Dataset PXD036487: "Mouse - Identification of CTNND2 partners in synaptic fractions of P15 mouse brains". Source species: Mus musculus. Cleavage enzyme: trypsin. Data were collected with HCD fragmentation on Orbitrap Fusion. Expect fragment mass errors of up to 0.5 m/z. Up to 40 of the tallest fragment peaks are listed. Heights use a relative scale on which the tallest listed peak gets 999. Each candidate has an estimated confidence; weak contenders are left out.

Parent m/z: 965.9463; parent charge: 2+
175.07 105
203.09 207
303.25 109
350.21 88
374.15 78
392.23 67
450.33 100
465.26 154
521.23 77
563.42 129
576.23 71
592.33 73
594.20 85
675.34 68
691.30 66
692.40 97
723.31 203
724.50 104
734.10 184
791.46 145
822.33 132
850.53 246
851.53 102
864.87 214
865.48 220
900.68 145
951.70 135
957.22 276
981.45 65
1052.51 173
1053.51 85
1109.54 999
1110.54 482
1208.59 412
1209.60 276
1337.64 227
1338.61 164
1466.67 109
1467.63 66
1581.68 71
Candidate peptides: {"MAFDEEVGSDSAELFRK": "99%"}
Modifications: none
Theoretical neutral mass: 1929.8778 Da
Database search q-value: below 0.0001
From protein: Myotubularin-related protein 5 (Sbf1, Q6ZPE2)
Residues: 993-1009
Residues the ladder does not order: S9-D10, S11-A12, R16-K17
Identified fragments: a2 = 175.07 | b2 = 203.09 | y2 = 303.25 | b3 = 350.21 | y3 = 450.33 | b4 = 465.26 | y4 = 563.42 | b5-H2O = 576.23 | b5 = 594.20 | y5-NH3 = 675.34 | y5 = 692.40 | b6 = 723.31 | b6 isotope = 724.50 | y13^2 = 734.10 | y14^2 = 791.46 | b7 = 822.33 | y7 = 850.53 | y7 isotope = 851.53 | y15^2 = 864.87 | y16^2 = 900.68 | p-H2O^2 = 957.22 | y9 = 1052.51 | y9 isotope = 1053.51 | y10 = 1109.54 | y10 isotope = 1110.54 | y11 = 1208.59 | y11 isotope = 1209.60 | y12 = 1337.64 | y12 isotope = 1338.61 | y13 = 1466.67 | y13 isotope = 1467.63 | y14 = 1581.68